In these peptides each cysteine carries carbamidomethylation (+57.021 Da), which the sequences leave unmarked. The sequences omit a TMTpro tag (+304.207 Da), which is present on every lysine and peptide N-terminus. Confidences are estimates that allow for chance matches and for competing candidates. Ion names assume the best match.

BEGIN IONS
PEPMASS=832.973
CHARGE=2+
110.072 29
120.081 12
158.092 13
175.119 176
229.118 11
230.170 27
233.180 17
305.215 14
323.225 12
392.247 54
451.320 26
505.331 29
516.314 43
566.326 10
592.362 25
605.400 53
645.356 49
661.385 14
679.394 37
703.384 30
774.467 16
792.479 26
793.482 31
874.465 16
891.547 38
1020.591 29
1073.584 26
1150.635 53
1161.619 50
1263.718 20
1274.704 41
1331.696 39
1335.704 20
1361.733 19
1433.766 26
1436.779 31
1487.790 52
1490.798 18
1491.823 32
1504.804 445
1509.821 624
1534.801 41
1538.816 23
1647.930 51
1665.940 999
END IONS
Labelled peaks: y1 175.119 | y4 516.314 | y5 645.356 | y9 1073.584 | b1 392.247 | b2 505.331 | b3 592.362 | b4 679.394 | b5 792.479 | b6 891.547 | b7 1020.591 | y1-NH3 158.092 | b4-H2O 661.385 | b5-H2O 774.467 | whole tag 305.215
Candidate peptides: {"SLSSIVEELLDR": 0.99}
Molecular formula: C66[13C]7H126N16[15N]2O25; Calculated mass: 1663.9317 Da; Share of listed intensity explained: 17%; Bond coverage: 9 of 11; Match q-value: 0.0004; Protein: Protein phosphatase 1G (PPM1G, A0A9F2N5E3)

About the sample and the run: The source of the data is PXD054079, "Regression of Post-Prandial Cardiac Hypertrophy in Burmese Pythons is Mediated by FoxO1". Biological source: Python bivittatus. Proteolysis: trypsin. The instrument was Q Exactive HF-X. The peak lists were processed by MaxQuant, which moves fragments of known charge to their 1+ m/z.